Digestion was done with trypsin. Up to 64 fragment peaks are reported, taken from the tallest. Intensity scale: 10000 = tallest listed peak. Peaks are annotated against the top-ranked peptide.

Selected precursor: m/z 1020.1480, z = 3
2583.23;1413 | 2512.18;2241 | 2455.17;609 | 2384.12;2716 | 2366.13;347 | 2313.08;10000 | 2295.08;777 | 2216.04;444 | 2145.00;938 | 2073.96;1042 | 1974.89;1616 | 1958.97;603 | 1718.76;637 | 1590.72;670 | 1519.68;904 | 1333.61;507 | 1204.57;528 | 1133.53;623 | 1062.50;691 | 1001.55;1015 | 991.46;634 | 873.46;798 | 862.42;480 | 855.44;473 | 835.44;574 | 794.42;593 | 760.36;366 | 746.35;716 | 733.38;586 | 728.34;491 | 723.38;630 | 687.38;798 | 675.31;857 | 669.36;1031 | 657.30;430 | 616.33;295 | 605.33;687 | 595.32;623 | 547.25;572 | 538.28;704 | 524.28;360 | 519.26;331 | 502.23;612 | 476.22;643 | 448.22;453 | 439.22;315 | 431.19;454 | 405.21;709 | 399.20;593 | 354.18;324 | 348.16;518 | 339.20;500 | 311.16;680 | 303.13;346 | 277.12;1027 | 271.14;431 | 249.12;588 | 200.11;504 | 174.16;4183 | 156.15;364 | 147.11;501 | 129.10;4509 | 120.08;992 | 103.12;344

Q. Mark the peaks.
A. 733.38 y6 | 862.42 y7 | 991.46 y8 | 1062.50 y9 | 1133.53 y10 | 1204.57 y11 | 1333.61 y12 | 1519.68 y14 | 1590.72 y15 | 1718.76 y17 | 1974.89 y21 | 2073.96 y22 | 2145.00 y23 | 2216.04 y24 | 2313.08 y25 | 2384.12 y26 | 2455.17 y27 | 2512.18 y28 | 277.12 b2 | 348.16 b3 | 476.22 b5 | 547.25 b6 | 675.31 b8 | 746.35 b9 | 2583.23 b30 | 129.10 y1-H2O | 2295.08 y25-H2O | 2366.13 y26-H2O | 657.30 b8-H2O | 728.34 b9-H2O | 249.12 a2 | 519.26 a6 | 271.14 internal AGAA | 339.20 internal PAAV | 120.08 F immonium

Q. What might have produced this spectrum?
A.
1. FEAGAAGAAPAAVGGAAGAAGEEAAAEEKEEEAK | 99%

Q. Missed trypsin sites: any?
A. Missed after K29; count 1.